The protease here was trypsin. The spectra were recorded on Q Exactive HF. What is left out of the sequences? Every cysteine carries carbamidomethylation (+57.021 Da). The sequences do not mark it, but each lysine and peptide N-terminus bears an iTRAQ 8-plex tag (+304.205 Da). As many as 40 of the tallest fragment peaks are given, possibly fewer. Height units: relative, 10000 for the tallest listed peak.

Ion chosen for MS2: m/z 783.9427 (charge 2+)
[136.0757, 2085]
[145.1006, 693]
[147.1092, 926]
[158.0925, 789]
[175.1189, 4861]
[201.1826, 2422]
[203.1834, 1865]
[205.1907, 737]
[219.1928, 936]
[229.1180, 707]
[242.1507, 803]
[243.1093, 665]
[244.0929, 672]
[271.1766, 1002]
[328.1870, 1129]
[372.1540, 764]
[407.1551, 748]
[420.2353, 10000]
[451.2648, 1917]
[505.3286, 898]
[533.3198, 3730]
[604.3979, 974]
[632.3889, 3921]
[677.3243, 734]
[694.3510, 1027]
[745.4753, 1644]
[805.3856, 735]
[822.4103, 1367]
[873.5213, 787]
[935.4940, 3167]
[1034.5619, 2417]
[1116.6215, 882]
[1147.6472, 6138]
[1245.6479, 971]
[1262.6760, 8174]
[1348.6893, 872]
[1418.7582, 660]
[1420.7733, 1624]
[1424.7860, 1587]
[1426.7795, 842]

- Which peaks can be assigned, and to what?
  y1: 175.1189
y3: 451.2648
y5: 694.3510
y6: 822.4103
y7: 935.4940
y8: 1034.5619
y9: 1147.6472
b1: 420.2353
b2: 533.3198
b3: 632.3889
b4: 745.4753
b7: 1116.6215
y1-NH3: 158.0925
y2-NH3: 271.1766
y5-NH3: 677.3243
y6-NH3: 805.3856
a2: 505.3286
a3: 604.3979
int IQ: 242.1507
int QN: 243.1093
int NE: 244.0929
int QNE: 372.1540
int NEY: 407.1551
Imm-Y: 136.0757

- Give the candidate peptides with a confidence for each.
  DLVIQNEYLR (confident, 99%)

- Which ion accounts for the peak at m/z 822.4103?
  Assignment for m/z 822.4103: y6, i.e. the last 6 residues (QNEYLR), charge 1+.

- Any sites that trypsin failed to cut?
  The peptide contains none.

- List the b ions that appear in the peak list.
  b1, b2, b3, b4 and b7.

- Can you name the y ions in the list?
  y1, y3, y5, y6, y7, y8 and y9.